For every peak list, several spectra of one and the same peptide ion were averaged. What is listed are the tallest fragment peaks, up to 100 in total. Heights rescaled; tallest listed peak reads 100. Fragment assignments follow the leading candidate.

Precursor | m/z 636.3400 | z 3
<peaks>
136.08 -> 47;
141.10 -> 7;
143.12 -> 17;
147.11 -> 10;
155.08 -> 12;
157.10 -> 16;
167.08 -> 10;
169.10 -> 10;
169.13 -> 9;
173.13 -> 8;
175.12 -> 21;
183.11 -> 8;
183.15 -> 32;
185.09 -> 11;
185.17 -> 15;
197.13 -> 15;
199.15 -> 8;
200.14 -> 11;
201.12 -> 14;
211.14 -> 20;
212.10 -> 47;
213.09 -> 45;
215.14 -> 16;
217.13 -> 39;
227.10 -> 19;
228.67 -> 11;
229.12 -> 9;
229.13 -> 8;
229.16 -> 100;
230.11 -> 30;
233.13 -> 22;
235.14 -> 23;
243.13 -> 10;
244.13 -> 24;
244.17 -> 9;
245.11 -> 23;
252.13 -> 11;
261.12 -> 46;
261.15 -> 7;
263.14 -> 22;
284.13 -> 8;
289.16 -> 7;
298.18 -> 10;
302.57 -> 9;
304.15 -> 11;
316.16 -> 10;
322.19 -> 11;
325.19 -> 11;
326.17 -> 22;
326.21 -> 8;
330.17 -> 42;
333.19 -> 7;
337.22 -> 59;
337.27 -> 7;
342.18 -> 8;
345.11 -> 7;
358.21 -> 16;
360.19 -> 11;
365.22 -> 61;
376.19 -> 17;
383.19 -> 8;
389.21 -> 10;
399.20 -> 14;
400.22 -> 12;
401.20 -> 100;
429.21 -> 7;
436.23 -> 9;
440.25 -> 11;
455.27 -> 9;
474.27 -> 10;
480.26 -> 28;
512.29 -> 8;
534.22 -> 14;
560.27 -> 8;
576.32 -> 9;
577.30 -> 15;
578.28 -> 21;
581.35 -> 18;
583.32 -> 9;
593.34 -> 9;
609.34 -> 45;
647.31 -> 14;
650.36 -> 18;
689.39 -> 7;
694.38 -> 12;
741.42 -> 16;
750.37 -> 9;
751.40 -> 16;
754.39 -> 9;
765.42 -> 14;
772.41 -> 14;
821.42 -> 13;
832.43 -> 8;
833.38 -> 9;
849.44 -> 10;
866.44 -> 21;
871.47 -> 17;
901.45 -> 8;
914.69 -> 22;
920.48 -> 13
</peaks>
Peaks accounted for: 157.10 b2+, 175.12 y1+, 316.16 y3-NH3+, 333.19 y3+, 480.26 y4+, 576.32 y5-NH3+, 593.34 y5+, 650.36 y6+, 751.40 y7+, 754.39 b8-H2O+, 772.41 b8+, 866.44 y8+, 871.47 b9+
Suggested sequence: GVLTN(mmts)LGAVAVDTGIFTGR
Match confidence: 90%
PTMs: methylthio (MMTS) blocking on N5; Elemental formula: C83H139N23O26S; Backbone bonds with an ion: 10 of 18; Protein match: Phosphoenolpyruvate carboxykinase (ATP) (pckA, P22259); Taxon: Escherichia coli; Order not fixed by the main ion series: G1-V2, L3-A8, A10-V11, T17-G18

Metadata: Sample species: Escherichia coli. Fragmentation | HCD.